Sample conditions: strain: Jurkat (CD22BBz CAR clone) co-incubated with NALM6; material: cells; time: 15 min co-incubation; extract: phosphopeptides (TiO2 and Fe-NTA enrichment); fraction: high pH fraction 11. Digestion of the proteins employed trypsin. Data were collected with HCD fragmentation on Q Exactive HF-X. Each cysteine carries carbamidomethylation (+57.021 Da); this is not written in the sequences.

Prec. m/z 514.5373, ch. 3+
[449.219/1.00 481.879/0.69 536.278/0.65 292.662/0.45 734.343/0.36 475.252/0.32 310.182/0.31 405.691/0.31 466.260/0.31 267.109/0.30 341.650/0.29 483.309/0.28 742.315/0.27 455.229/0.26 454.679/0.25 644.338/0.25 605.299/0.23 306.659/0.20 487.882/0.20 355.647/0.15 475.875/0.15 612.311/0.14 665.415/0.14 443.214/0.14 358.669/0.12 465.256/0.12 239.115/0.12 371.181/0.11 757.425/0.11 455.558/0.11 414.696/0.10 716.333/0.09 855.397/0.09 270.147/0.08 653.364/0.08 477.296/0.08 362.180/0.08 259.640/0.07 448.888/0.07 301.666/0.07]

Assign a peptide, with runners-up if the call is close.
#1 R[Label:13C(6)]S[Phospho]WGHES[Phospho]PEER[Label:13C(6)] - near certain, 99%

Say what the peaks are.
y2 310.18
y4 536.28
b5^2 355.65
y4-H2O^2 259.64
y5-H3PO4 605.30
y6-H3PO4 734.34
b4-H3PO4 475.25
b5-H3PO4 612.31
b5-H3PO4^2 306.66
b6-H3PO4^2 371.18
b7-H3PO4^2 454.68
p-H3PO4^3 481.88